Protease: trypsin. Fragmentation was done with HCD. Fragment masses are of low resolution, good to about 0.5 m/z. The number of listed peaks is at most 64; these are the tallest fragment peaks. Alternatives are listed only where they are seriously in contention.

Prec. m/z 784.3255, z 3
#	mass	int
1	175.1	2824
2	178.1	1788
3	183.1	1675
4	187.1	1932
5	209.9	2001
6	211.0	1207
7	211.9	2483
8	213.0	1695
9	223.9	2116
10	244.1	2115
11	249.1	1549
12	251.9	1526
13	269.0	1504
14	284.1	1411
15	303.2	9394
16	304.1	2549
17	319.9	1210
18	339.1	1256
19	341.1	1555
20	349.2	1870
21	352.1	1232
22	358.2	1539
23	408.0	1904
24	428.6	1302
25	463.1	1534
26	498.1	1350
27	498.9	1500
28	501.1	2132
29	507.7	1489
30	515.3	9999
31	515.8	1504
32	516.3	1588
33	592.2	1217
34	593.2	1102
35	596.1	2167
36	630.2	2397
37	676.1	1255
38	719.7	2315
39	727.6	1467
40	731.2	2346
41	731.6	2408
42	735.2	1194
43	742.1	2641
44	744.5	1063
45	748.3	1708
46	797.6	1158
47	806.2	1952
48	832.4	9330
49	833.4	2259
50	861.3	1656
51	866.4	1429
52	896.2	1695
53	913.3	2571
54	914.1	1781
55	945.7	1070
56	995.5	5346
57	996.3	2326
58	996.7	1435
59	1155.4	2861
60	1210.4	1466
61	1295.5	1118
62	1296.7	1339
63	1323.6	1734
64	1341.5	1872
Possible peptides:
1) [Carbamidomethyl]-NPDNDENGPWC[Carbamidomethyl]YTTDPDKR (confidence 0.50)
2) NPD[Carbamidomethyl]NDENGPWC[Carbamidomethyl]YTTDPDKR (confidence 0.05)
3) NPDND[Carbamidomethyl]ENGPWC[Carbamidomethyl]YTTDPDKR (confidence 0.05)
Localization is not certain.
Neutral mass: 2349.955 Da
Ion assignments for the leading candidate: 175.1 y1, 209.9 y3^2, 269.0 b2, 303.2 y2, 515.3 y4, 596.1 b5-NH3, 630.2 y5, 719.7 y11^2, 727.6 y18^3, 731.2 y6, 742.1 b6, 748.3 y12^2, 832.4 y7, 833.4 y7 M+1, 896.2 b8-NH3, 913.3 b8, 914.1 b8 M+1, 995.5 y8, 1155.4 y9, 1341.5 y10